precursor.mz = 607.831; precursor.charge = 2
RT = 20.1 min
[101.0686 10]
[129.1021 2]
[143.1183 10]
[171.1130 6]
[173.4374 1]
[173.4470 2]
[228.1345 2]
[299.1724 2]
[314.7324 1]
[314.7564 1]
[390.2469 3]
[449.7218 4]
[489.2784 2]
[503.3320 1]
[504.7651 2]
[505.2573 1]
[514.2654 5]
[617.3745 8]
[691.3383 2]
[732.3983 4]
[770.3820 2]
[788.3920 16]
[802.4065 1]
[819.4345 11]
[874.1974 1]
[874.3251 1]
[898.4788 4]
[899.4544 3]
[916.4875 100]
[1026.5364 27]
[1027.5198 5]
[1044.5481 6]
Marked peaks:
y3: 390.2469
y4: 503.3320
y5: 617.3745
y6: 732.3983
y7: 819.4345
y8: 916.4875
y9: 1044.5481
b2: 171.1130
b3: 299.1724
y1-H2O: 129.1021
y7-NH3: 802.4065
y8-H2O: 898.4788
y8-NH3: 899.4544
y9-H2O: 1026.5364
y9-NH3: 1027.5198
y9-NH3++: 514.2654
a2: 143.1183
internal VQ: 228.1345
ID: AVQPSDNISRK
Estimated probability: 99%
Modifications: none
Formula: C50H87N17O18
Theoretical neutral mass: 1213.6415 Da
Share of listed intensity explained: 81%
Protein match: Pleckstrin homology domain-containing family A member 6 (PLEKHA6, Q9Y2H5)
Order not shown by the fragments: A1-V2, S9-K11

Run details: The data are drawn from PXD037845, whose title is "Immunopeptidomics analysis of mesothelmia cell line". Sample species: Homo sapiens. Measurement was carried out with no protease digestion. Spectra from Orbitrap Fusion.